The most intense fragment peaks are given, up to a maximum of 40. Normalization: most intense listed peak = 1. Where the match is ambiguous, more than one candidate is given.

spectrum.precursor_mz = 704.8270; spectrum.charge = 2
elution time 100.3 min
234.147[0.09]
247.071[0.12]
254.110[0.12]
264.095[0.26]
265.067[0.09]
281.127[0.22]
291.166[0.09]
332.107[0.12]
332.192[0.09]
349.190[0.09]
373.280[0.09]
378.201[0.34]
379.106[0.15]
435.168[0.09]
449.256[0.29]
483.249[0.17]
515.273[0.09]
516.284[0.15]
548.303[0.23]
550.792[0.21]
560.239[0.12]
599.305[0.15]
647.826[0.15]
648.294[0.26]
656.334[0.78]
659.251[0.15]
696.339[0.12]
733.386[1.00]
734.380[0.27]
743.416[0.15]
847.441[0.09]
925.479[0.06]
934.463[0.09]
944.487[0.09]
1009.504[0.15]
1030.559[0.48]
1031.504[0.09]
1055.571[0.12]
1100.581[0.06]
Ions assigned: 234.15 [y2], 281.13 [b3-H3PO4], 291.17 [y3], 378.20 [y4], 379.11 [b3], 548.30 [y6], 659.25 [b6-NH3], 733.39 [y8], 1030.56 [y11]
Top hit: NPS(+79.97)PSIGQVASGSK (confidence 90%)
Elemental formula: C55H94N17O24P; Mass error: -0.1 ppm; Backbone bonds with an ion: 6 of 13; Observed mass: 1407.639 Da

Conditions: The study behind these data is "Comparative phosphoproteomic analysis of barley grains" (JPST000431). Sample details: organism: Hordeum vulgare; material: seed embryo; extract: phosphopeptide enrichment (HAMMOC). Enzymatic digestion was performed using trypsin. Analysis was carried out on TripleTOF 5600.